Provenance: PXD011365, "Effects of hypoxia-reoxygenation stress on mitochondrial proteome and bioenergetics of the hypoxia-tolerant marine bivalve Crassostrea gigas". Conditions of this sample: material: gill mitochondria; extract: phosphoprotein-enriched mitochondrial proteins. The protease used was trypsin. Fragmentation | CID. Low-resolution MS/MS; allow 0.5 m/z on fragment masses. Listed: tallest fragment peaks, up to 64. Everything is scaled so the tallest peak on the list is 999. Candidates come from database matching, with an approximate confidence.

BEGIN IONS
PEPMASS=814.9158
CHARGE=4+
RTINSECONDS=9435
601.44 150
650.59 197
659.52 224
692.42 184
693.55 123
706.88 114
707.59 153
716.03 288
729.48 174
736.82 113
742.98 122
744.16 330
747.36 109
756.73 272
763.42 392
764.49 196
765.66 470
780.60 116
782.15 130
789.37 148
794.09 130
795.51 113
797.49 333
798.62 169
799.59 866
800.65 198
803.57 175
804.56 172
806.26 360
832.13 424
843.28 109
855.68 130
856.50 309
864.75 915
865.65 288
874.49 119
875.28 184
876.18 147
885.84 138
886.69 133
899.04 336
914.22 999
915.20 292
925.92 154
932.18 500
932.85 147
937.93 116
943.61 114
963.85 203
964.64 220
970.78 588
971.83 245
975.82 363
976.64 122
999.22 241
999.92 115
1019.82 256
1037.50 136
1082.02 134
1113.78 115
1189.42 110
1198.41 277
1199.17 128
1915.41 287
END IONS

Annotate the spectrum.
692.42 is y6; 763.42 is y7 +A; 864.75 is y15 2+; 914.22 is y16 2+ +V; 970.78 is y17 2+ +L; 1019.82 is y27 3+; 874.49 is b8; 659.52 is b12 2+; 716.03 is b13 2+ +L; 765.66 is b14 2+ +V; 885.84 is b16 2+ +LQ; 963.85 is b17 2+ +R; 1198.41 is b21 2+; 832.13 is b22 3+ +V; 899.04 is b24 3+ +AE; 932.18 is b25 3+ +V; 975.82 is b26 3+ +M; 744.16 is y13 2+ or b7-NH3; 764.49 is y7 M+1

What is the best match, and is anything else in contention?
EATESDKLQSDILVLQRPLEEVAEVMADK [probable]

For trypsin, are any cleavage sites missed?
Count: 1. Location: after K7.

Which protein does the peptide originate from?
Vacuolar protein sorting-associated protein 13A (A0A8W8JIM8), residues 3094 to 3122 (shared; other genes: 3).

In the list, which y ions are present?
y6, y7, y15, y16, y17 and y27.

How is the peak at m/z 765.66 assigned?
At m/z 765.66: b14 2+, corresponding to the first 14 residues (EATESDKLQSDILV), charge 2+.